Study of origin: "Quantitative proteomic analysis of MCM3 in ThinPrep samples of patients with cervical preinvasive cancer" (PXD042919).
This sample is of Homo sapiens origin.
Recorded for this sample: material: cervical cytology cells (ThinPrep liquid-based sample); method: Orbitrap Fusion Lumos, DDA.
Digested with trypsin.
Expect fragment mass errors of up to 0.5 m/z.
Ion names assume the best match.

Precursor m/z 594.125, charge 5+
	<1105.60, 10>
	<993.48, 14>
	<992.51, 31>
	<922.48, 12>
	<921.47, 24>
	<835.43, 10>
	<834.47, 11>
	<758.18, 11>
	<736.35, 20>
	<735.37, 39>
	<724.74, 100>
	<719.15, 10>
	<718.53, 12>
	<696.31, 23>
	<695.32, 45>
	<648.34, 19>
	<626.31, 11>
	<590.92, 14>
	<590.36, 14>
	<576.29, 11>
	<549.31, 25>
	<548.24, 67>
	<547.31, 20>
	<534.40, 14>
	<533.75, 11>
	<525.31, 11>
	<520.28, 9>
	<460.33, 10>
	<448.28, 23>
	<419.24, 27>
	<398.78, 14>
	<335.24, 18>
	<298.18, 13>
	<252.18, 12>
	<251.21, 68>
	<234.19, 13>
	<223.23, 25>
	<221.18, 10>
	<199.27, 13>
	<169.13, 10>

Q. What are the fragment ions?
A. 234.19 = y(2), 251.21 = b(2), 335.24 = y(3), 398.78 = b(7)++, 419.24 = b(4), 448.28 = y(4), 520.28 = a(5), 547.31 = y(5), 548.24 = b(5), 549.31 = b(5) isotope, 648.34 = y(6), 695.32 = b(6), 696.31 = b(6) isotope, 724.74 = y(21)+++, 735.37 = y(7), 758.18 = y(22)+++, 834.47 = y(8), 921.47 = y(9), 922.48 = y(9) isotope, 992.51 = y(10), 993.48 = y(10) isotope, 1105.60 = y(11)

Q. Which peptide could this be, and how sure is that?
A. {"HLPAEFTPAVHASLDKFLASVSTVLTSK": "99%"}

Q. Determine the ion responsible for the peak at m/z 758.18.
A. For m/z 758.18, the assignment is y(22)+++: the last 22 residues (TPAVHASLDKFLASVSTVLTSK), charge 3+.

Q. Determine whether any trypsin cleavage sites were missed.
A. 1 in total, after K16.

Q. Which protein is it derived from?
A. Hemoglobin subunit alpha (HBA1, P69905), residues 113 to 140.